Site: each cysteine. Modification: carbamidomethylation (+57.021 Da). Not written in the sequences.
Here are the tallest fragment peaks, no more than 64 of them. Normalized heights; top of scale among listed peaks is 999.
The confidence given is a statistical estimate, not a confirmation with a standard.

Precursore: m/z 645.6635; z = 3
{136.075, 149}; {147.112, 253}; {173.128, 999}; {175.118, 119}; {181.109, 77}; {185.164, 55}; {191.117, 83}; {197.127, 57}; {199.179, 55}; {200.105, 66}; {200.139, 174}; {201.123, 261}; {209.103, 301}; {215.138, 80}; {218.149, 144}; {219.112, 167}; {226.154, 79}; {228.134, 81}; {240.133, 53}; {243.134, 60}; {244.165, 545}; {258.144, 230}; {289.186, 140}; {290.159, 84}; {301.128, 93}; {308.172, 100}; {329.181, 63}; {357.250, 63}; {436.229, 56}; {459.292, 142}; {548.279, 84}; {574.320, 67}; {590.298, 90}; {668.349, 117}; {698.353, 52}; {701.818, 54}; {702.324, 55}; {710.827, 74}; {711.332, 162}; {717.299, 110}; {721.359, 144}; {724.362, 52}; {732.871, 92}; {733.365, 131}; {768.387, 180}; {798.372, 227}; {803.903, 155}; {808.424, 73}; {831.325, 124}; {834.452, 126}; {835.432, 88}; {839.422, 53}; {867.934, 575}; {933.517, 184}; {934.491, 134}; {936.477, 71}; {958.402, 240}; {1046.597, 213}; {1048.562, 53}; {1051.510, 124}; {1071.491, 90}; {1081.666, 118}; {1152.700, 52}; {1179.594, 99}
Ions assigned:
* 173.128 = a2
* 867.934 = y18++
* 201.123 = b2
* 147.112 = y1
* 258.144 = b3
* 768.387 = y15++
* 200.139 = y2-H2O
* 803.903 = y16++
* 136.075 = imm(Y)
* 218.149 = y2
* 459.292 = y5
* 289.186 = y3
* 1051.510 = y10
* 668.349 = y13++
* 1179.594 = y11
* 732.871 = y14++
* 590.298 = y11++
* 808.424 = y8
* 936.477 = y9
* 574.320 = y6
* 329.181 = b4
* 240.133 = b3-H2O
* 839.422 = y17++
* 724.362 = y14-NH3++
Likeliest peptide: SLGAAAEGVKDQYADGIAAK (0.99)
Error: -3.0 ppm
Matched intensity: 48%
Cleavages seen: 15 of 19
Order not shown by the fragments: S1-L2, G8-V9, Y13-A14, G16-I17

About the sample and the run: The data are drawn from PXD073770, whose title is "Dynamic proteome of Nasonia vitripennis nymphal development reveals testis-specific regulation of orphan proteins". Species: Nasonia vitripennis. Proteins were cut into peptides with trypsin. Which instrument? Q Exactive HF.